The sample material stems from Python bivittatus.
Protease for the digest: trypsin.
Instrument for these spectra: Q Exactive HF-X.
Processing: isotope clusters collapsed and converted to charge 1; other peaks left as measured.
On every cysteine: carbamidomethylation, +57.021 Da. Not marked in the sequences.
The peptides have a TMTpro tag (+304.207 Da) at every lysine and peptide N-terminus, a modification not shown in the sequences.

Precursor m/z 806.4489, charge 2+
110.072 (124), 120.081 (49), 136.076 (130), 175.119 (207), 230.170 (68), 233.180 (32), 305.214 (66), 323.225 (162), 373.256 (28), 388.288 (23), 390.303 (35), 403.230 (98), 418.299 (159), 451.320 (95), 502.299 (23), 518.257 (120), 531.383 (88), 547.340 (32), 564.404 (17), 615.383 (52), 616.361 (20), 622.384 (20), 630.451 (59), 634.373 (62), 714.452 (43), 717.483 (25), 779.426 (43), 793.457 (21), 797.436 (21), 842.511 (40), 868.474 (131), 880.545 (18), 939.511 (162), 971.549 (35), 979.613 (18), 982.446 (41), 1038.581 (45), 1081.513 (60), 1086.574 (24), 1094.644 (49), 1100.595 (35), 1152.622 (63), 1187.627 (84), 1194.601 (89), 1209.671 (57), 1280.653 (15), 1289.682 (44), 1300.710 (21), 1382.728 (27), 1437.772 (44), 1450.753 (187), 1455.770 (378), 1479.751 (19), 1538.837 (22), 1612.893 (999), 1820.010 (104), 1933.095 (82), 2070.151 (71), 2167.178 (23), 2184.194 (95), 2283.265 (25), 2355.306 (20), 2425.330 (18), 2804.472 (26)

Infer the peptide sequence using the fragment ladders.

Precursor m/z 806.4489 at 2+ works out to 1610.883 Da neutral mass.

The y series goes from the C-terminus, and its starting value is water plus a proton (19.018):
y1 175.119: +156.101 = R
y3 403.230: +228.111 = maybe D + L/I, or E + V, or M + P; order not shown
y4 518.257: +115.027 = D
y? 982.446: +464.189 = residues left unassigned
y? 1081.513: +99.067 = V
y? 1194.601: +113.088 = L/I
Delta mass, final y ion to intact peptide (MH+): 417.29 = L/I with the terminal +304.21

Stepping through the b ions from the N-terminus, beginning from a proton (1.007):
b1 418.299: +417.292 = L/I with the terminal +304.21
b2 531.383: +113.084 = L/I
b3 630.451: +99.068 = V
b4 717.483: +87.032 = S
b5 880.545: +163.062 = Y
b6 979.613: +99.068 = V
b7 1094.644: +115.031 = D
b8 1209.671: +115.027 = D
b10 1437.772: +228.101 = maybe D + L/I, or E + V, or M + P, or N + N; order not shown
Final b -> MH+ less water: 156.11 = R

What the steps support is LLVSYVDD[228.101 Da]R; they leave the rest open. Each L may be isoleucine.

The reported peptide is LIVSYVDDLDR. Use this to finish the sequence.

The gap of 228.101 is LD, calculated 228.111.
The peptide's calculated mass is 1610.884 Da.

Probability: 0.99
Annotation: imm Y (136.076); y1 (175.119); cleaved tag (305.214); a1 (390.303); y3 (403.230); b1 (418.299); y4 (518.257); b2 (531.383); b3 (630.451); b4 (717.483); b5 (880.545); b6 (979.613); y8 (982.446); y9 (1081.513); b7 (1094.644); y10 (1194.601); b8 (1209.671); b10 (1437.772)